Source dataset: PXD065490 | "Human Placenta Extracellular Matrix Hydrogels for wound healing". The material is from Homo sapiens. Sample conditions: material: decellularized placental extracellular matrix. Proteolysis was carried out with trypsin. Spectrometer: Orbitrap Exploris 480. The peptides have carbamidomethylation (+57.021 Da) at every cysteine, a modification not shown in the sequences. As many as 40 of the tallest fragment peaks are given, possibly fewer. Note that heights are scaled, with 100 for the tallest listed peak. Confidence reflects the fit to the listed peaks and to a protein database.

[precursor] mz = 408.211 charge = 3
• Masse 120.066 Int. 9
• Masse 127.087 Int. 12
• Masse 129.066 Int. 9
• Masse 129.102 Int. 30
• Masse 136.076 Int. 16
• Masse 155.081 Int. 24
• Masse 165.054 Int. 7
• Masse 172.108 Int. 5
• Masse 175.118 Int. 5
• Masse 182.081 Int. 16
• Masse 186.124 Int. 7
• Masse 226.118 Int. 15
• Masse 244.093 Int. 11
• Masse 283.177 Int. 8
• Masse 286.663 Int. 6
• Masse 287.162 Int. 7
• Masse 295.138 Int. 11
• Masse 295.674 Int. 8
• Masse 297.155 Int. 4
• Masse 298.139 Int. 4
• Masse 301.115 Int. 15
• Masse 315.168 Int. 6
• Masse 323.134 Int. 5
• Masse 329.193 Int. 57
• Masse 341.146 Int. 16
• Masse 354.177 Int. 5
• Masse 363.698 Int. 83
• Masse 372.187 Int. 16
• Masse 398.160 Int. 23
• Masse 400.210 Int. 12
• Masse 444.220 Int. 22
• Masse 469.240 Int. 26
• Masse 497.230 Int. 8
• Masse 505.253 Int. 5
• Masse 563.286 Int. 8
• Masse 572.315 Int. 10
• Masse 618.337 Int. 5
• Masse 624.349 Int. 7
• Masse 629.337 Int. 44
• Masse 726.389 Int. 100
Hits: {"PGADGVPGKDGPR": "99%"}
Calculated monoisotopic mass: 1221.6102 Da; Bonds covered: 10 of 12; Species: Homo sapiens; Residues the ladder does not order: G5-V6, G11-P12
Assigned peaks:
• Masse 120.066 Int. 9 <?>
• Masse 127.087 Int. 12 <a2+>
• Masse 129.066 Int. 9 <internal GA>
• Masse 129.102 Int. 30 <?>
• Masse 136.076 Int. 16 <?>
• Masse 155.081 Int. 24 <b2+>
• Masse 165.054 Int. 7 <?>
• Masse 172.108 Int. 5 <?>
• Masse 175.118 Int. 5 <y1+>
• Masse 182.081 Int. 16 <?>
• Masse 186.124 Int. 7 <internal GK>
• Masse 226.118 Int. 15 <b3+>
• Masse 244.093 Int. 11 <internal GAD>
• Masse 283.177 Int. 8 <internal PGK>
• Masse 286.663 Int. 6 <y5++>
• Masse 287.162 Int. 7 <?>
• Masse 295.138 Int. 11 <?>
• Masse 295.674 Int. 8 <?>
• Masse 297.155 Int. 4 <?>
• Masse 298.139 Int. 4 <?>
• Masse 301.115 Int. 15 <internal GADG>
• Masse 315.168 Int. 6 <y6++>
• Masse 323.134 Int. 5 <b4-H2O+>
• Masse 329.193 Int. 57 <y3+>
• Masse 341.146 Int. 16 <b4+>
• Masse 354.177 Int. 5 <?>
• Masse 363.698 Int. 83 <y7++>
• Masse 372.187 Int. 16 <?>
• Masse 398.160 Int. 23 <?>
• Masse 400.210 Int. 12 <?>
• Masse 444.220 Int. 22 <y4+>
• Masse 469.240 Int. 26 <a6+>
• Masse 497.230 Int. 8 <b6+>
• Masse 505.253 Int. 5 <?>
• Masse 563.286 Int. 8 <y12++>
• Masse 572.315 Int. 10 <y5+>
• Masse 618.337 Int. 5 <?>
• Masse 624.349 Int. 7 <?>
• Masse 629.337 Int. 44 <y6+>
• Masse 726.389 Int. 100 <y7+>